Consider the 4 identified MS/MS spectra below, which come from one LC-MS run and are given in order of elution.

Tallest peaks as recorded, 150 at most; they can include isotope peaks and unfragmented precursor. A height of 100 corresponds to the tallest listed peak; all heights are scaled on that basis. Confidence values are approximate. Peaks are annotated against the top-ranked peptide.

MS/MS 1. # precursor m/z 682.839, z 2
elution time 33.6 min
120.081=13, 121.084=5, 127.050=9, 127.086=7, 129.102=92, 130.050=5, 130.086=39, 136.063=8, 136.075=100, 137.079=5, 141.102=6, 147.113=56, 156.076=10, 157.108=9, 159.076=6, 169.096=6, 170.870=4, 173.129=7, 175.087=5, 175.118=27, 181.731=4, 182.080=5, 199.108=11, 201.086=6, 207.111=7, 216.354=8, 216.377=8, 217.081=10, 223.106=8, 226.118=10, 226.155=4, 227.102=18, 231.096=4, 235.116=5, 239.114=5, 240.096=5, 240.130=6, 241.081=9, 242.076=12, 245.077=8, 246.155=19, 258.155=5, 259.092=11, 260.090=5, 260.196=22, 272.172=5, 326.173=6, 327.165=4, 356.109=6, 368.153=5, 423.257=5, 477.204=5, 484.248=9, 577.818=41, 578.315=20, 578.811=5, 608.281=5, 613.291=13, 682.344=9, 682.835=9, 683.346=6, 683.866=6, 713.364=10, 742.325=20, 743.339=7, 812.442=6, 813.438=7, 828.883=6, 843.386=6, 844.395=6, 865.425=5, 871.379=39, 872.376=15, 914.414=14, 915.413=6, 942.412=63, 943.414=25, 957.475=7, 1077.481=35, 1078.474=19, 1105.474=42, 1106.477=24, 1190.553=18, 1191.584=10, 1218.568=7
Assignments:
y1	147.113
y2	260.196
y3	423.257
b2	258.155
b4	484.248
b5	613.291
b6	742.325
b7	871.379
b8	942.412
b9	1105.474
b10	1218.568
y1-H2O	129.102
y1-NH3	130.086
y10-H2O	1190.553
a7	843.386
a8	914.414
a9	1077.481
precursor^2	682.835
int TP	199.108
int EA	201.086
int PE	227.102
int EE-CO	231.096
int EE-H2O	241.081
int EE	259.092
imm. Y	136.075
imm. Y iso1	137.079
a7 iso1	844.395
b7 iso1	872.376
a8 iso1	915.413
b8 iso1	943.414
b9 iso1	1106.477
Interpretation: RTPEEEEAYIK
Assignment confidence: 0.99
Mods: none

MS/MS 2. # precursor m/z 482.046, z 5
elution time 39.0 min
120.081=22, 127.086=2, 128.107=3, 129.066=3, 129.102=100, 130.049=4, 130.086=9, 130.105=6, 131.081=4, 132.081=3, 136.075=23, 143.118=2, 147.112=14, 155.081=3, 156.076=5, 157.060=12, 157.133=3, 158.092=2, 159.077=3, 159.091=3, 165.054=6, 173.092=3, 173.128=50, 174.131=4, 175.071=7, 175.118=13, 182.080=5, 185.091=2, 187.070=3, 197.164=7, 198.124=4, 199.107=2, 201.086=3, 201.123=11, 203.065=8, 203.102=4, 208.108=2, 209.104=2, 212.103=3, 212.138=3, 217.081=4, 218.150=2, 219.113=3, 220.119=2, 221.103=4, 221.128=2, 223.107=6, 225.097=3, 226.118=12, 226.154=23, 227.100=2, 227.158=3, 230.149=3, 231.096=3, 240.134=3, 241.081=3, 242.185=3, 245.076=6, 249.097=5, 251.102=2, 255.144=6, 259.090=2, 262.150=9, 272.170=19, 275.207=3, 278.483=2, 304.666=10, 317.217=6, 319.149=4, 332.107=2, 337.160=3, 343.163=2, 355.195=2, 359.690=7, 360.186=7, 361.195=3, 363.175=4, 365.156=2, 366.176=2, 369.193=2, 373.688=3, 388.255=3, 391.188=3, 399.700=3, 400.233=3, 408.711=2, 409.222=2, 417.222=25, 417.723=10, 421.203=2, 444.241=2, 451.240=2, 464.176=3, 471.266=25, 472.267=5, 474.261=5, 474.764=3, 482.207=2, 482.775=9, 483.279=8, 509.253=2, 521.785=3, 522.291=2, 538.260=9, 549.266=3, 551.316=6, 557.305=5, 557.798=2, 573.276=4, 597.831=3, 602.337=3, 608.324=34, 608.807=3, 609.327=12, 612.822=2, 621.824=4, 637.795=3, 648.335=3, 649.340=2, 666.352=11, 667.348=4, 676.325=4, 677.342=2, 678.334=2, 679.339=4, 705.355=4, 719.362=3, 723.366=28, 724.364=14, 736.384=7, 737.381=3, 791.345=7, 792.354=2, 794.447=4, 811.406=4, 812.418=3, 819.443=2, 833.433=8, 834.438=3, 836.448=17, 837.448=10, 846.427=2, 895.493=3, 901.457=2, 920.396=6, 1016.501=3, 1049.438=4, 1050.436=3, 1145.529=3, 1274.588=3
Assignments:
y1	175.118
y2	272.170
y3	400.233
y4	471.266
y5	608.324
y5^2	304.666
y6	736.384
y7	833.433
y7^2	417.222
y7^3	278.483
b2	201.123
b11^2	608.807
y1-NH3	158.092
y2-NH3	255.144
y6-NH3	719.362
y6-NH3^2	360.186
y7-NH3^2	408.711
a2	173.128
int QHA	337.160
int PQH	363.175
int PKYTGE	676.325
imm. Y	136.075
a2 iso1	174.131
y7^2 iso1	417.723
y4 iso1	472.267
y5 iso1	609.327
y6 iso1	737.381
y7 iso1	834.438
Interpretation: SLPKPKYTGEDEEVPQHAQPR
Assignment confidence: 0.90
Mods: none

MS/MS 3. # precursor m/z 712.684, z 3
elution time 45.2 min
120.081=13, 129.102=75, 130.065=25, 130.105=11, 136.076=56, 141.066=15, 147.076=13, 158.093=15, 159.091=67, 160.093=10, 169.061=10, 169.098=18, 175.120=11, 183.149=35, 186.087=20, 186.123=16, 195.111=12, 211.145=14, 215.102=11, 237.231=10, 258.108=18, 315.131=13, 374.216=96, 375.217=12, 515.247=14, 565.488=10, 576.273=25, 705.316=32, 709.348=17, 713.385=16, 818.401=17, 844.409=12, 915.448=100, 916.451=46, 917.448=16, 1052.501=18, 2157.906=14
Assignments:
y3	374.216
y5	576.273
y6	705.316
y7	818.401
y8	915.448
b2	186.123
b5	515.247
b2-NH3	169.098
int PL-CO	183.149
int PL	211.145
int VD	215.102
imm. Y	136.076
imm. W	159.091
imm. W iso1	160.093
y3 iso1	375.217
y8 iso1	916.451
y8 iso2	917.448
Interpretation: KGVDDKTWYQPLESDQRA
Assignment confidence: 0.90
Mods: none

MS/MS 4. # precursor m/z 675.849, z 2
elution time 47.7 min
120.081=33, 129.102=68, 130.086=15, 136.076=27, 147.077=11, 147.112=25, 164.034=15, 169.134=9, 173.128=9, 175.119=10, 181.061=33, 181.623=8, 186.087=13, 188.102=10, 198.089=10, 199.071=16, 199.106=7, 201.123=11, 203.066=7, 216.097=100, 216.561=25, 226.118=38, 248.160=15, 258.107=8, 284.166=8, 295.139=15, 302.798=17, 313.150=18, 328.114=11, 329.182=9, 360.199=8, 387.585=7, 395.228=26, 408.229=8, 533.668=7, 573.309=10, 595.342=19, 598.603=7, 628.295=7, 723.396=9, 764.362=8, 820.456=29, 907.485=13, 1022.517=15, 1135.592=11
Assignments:
y1	147.112
y2	248.160
y3	395.228
y5	595.342
y6	723.396
y7	820.456
y8	907.485
y9	1022.517
y10	1135.592
b2	216.097
b3	329.182
b6	628.295
y1-H2O	129.102
y1-NH3	130.086
b2-H2O	198.089
b2-NH3	199.071
a2	188.102
int SL-CO	173.128
int SL	201.123
int DS	203.066
int PQ	226.118
int SPQ-H2O	295.139
int SPQ	313.150
imm. F	120.081
Interpretation: SQLDSPQSLFTK
Assignment confidence: 0.99
Mods: none

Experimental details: Proteolytic enzyme: trypsin. Acquired on Q Exactive HF.